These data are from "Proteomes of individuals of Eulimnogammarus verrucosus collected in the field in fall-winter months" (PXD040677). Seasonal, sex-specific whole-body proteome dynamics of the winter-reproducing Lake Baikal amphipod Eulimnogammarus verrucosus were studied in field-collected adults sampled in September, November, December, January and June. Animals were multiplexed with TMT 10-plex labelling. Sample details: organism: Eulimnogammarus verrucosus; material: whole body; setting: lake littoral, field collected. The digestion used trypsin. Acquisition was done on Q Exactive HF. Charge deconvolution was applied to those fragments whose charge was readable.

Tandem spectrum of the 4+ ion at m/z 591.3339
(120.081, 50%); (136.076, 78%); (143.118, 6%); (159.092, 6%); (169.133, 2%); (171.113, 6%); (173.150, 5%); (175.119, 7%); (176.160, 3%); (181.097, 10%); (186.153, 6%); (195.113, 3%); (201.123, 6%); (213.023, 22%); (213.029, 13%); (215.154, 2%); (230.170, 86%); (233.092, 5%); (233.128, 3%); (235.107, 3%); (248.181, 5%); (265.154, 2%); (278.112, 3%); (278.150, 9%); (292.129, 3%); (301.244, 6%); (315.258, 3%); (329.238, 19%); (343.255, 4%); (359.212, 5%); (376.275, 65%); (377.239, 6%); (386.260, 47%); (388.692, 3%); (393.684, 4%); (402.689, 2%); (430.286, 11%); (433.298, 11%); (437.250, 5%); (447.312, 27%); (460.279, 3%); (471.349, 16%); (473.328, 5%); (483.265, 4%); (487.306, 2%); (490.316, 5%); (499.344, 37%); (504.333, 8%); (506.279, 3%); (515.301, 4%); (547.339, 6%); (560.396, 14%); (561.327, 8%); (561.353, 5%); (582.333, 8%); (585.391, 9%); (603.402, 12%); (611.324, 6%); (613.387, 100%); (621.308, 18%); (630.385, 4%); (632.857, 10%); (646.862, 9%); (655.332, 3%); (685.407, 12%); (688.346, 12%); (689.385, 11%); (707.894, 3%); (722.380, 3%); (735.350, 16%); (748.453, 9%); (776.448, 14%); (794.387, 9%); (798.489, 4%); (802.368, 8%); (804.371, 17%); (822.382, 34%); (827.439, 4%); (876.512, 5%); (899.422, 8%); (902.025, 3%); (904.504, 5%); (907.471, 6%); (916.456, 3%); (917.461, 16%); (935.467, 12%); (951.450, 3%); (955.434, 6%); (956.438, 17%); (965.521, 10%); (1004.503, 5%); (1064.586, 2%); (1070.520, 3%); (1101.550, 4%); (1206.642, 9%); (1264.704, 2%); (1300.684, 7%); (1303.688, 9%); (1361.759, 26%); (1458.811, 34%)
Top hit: (tmt)-VGINYQPPTVVPNGDLAK(tmt) plus a sodium ion in place of a proton (+21.982 Da), site not determined
Estimated probability: 0.90
What each peak is:
376.275	y1+
447.312	y2+
560.396	y3+
965.521	y7+
483.265	y7++
1064.586	y8+
582.333	y9++
1264.704	y10+
632.857	y10++
1361.759	y11+
1458.811	y12+
329.238	b1+
386.260	b2+
499.344	b3+
613.387	b4+
776.448	b5+
904.504	b6+
430.286	y2-NH3+
301.244	a1+
471.349	a3+
585.391	a4+
748.453	a5+
876.512	a6+
143.118	int GI-CO
171.113	int GI
195.113	int PP
201.123	int TV
278.112	int NY
292.129	int YQ
136.076	imm Y
230.170	cleaved tag